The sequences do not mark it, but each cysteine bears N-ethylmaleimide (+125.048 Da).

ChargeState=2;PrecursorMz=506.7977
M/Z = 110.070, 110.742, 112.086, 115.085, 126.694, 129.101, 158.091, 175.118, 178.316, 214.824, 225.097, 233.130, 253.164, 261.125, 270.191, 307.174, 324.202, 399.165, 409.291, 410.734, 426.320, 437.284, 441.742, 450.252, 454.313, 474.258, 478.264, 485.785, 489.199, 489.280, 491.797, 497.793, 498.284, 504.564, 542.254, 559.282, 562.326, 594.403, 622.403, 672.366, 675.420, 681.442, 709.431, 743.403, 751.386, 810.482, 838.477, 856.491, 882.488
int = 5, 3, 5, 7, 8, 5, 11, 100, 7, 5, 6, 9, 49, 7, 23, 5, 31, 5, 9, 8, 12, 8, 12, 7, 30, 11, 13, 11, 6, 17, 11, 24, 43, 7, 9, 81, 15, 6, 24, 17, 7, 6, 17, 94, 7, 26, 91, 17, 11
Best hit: LRAIPASER
Assignment confidence: 0.99
Alternative assignments: nothing close
PTMs: none | Calculated mass: 1011.5825 Da | Mass error: -1.7 ppm | Matched intensity: 77% | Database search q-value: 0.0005
Identified fragments: 175.118 = y1+, 559.282 = y5+, 672.366 = y6+, 743.403 = y7+, 450.252 = y8++, 270.191 = b2+, 454.313 = b4+, 622.403 = b6+, 709.431 = b7+, 838.477 = b8+, 158.091 = y1-NH3+, 542.254 = y5-NH3+, 441.742 = y8-NH3++, 253.164 = b2-NH3+, 324.202 = b3-NH3+, 437.284 = b4-NH3+, 410.734 = b8-H2O++, 426.320 = a4+, 594.403 = a6+, 681.442 = a7+, 810.482 = a8+, 497.793 = prec-H2O++, 498.284 = prec-NH3++, 112.086 = imm(R-NH3)

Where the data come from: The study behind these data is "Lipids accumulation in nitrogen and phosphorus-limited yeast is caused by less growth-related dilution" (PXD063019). Species listed for the study: Yarrowia lipolytica and Rhodotorula toruloides. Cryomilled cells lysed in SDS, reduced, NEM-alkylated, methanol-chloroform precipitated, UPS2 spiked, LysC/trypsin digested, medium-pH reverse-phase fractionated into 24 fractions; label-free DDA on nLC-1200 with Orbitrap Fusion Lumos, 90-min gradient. Sample details: strain: IFO0880; material: cells; method: label-free data-dependent acquisition, Orbitrap Fusion Lumos. Proteins were digested with trypsin. Which fragmentation method? HCD.